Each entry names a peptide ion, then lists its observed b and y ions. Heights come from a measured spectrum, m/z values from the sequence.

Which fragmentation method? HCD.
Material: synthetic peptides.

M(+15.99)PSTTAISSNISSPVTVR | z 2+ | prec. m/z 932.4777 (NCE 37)
175.12 22 y1
245.10 29 b2
274.19 5 y2
332.13 6 b3
375.24 8 y3
433.18 3 b4
534.22 3 b5
571.36 23 y5
605.26 6 b6
658.39 13 y6
745.42 32 y7
858.50 13 y8
972.55 16 y9
1059.58 32 y10
1146.61 100 y11
1259.70 46 y12
1330.73 31 y13
1431.78 24 y14
1532.83 17 y15
1619.86 10 y16
1716.91 2 y17

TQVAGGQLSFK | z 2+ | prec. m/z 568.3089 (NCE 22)
147.11 7 y1
230.11 100 b2
294.18 6 y2
329.18 40 b3
381.21 7 y3
400.22 16 b4
453.76 3 y9++
457.24 2 b5
494.30 3 y4
622.36 1 y5
642.32 2 b7
679.38 6 y6
736.40 35 y7
755.40 3 b8
807.44 77 y8
842.44 2 b9
906.50 93 y9
989.51 1 b10

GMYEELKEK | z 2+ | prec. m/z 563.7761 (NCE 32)
147.11 43 y1
189.07 37 b2
276.16 22 y2
352.13 14 b3
404.25 39 y3
469.75 82 y7++
481.18 4 b4
517.33 39 y4
610.22 4 b5
646.38 67 y5
775.42 86 y6
938.48 100 y7

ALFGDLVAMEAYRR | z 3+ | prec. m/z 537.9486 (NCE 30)
175.12 3 y1
185.13 10 b2
448.72 3 y7++
498.26 4 y8++
554.80 13 y9++
612.31 8 y10++
640.82 41 y11++
714.36 100 y12++
770.90 3 y13++

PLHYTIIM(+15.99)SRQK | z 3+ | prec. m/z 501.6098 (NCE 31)
147.11 38 y1
211.14 23 b2
275.17 4 y2
306.66 12 b5++
333.17 12 y5++
348.20 27 b3
389.72 15 y6++
446.26 12 y7++
493.26 8 b8++
496.78 19 y8++
511.27 8 b4
518.30 35 y4
578.31 58 y9++
612.31 31 b5
646.84 100 y10++
665.34 54 y5
725.40 23 b6
778.42 35 y6
838.48 8 b7
891.51 8 y7
992.56 15 y8
1155.62 15 y9

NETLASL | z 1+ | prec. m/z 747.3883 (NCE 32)
132.10 5 y1
219.13 18 y2
244.09 63 b2
290.17 5 y3
345.14 100 b3
403.26 5 y4
458.22 15 b4
529.26 14 b5
616.29 5 b6

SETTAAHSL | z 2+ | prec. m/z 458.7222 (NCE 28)
110.07 6 Imm-H
132.10 3 y1
217.08 83 b2
219.13 9 y2
300.16 3 y6++
318.13 9 b3
350.68 6 y7++
356.19 26 y3
393.17 3 b8++
427.23 17 y4
498.27 30 y5
599.31 36 y6
700.36 100 y7
829.41 2 y8

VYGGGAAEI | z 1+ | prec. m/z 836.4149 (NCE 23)
261.14 2 y2
263.14 1 b2
332.18 3 y3
377.18 1 b4
403.22 3 y4
434.20 5 b5
505.24 39 b6
517.26 7 y6
574.28 41 y7
576.28 60 b7
705.32 100 b8
737.35 8 y8

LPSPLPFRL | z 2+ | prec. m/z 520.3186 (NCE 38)
132.10 4 y1
211.14 29 b2
266.67 6 y4++
288.20 2 y2
298.18 8 b3
323.21 1 y5++
371.73 10 y6++
395.23 2 b4
415.25 1 y7++
435.27 4 y3
463.78 2 y8++
532.32 100 y4
645.41 16 y5
742.46 94 y6
829.49 64 y7
908.54 1 b8
926.55 19 y8

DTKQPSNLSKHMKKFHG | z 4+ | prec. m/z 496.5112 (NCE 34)
173.09 7 b3++
213.10 68 y2
217.08 26 b2
237.12 3 b4++
285.65 6 b5++
329.16 11 b6++
345.18 28 b3
360.17 24 y3
374.20 16 y6++
386.19 3 b7++
404.89 11 y10+++
442.73 56 b8++
473.24 79 b4
488.26 34 y4
499.26 9 b13+++
504.27 43 y13+++
506.78 15 y8++
541.96 16 b14+++
550.29 100 b10++
570.29 6 b5
589.65 31 y15+++
606.84 70 y10++
616.36 27 y5
657.32 7 b6
663.86 94 y11++
707.37 33 y12++
747.40 58 y6
748.39 22 b13++
755.90 69 y13++
771.36 8 b7
884.45 41 b8
1099.57 5 b10